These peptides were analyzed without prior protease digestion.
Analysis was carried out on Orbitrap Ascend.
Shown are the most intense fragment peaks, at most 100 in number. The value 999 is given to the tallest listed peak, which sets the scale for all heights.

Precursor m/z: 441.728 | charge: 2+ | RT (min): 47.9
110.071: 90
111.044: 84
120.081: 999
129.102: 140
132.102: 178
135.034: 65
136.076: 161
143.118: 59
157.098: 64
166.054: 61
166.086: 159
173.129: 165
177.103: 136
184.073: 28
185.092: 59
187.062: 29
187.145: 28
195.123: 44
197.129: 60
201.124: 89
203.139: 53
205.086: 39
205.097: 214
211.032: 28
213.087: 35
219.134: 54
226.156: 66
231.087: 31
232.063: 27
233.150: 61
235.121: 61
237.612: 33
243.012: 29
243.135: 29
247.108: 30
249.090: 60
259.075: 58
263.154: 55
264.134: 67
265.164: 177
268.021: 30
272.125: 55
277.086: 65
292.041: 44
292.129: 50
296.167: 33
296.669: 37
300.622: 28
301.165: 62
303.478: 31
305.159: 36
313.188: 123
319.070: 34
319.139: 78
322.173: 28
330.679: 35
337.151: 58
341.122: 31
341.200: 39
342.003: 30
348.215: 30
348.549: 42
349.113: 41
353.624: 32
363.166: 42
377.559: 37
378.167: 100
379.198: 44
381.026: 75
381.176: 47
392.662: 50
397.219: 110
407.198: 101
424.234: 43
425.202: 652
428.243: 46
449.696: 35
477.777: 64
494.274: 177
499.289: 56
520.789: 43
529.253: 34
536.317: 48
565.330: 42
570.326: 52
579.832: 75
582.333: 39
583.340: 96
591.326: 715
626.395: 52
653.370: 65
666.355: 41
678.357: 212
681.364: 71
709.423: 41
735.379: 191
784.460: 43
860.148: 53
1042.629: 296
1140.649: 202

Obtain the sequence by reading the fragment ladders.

The precursor ion at m/z 441.728 carries charge 2+, so its neutral mass is 881.441 Da.

y ions in order from the C-terminus, measured from water plus a proton (19.018):
y1 132.102: +113.084 = L/I
y2 203.139: +71.037 = A
y4 397.219: +194.080 = a gap consistent with G + H
y5 494.274: +97.055 = P
y6 591.326: +97.052 = P
y7 678.357: +87.031 = S
y8 735.379: +57.022 = G
Last y ion to MH+: 147.07 = F

b ladder as read from the N-terminus, with a proton (1.007) as the base:
b2 205.097: +204.090 = a gap consistent with F + G
b3 292.129: +87.032 = S

Combined: FGSPP(194.080 Da)AL. These steps give only the mass of each gap. Any L could be I.

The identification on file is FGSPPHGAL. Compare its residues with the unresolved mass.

194.080: HG, 194.080 by calculation
Total: 881.440 Da calculated, 881.441 Da from the precursor.

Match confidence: 99%
Fragment matches: Imm-F = 120.08; y6+ = 591.33; b2+ = 205.10; y7+ = 678.36; y8+ = 735.38; y1+ = 132.10; y5+ = 494.27; a2+ = 177.10; y4+ = 397.22; Imm-H = 110.07; a3+ = 264.13; y2+ = 203.14; b3+ = 292.13; y7-H2O++ = 330.68; y6++ = 296.17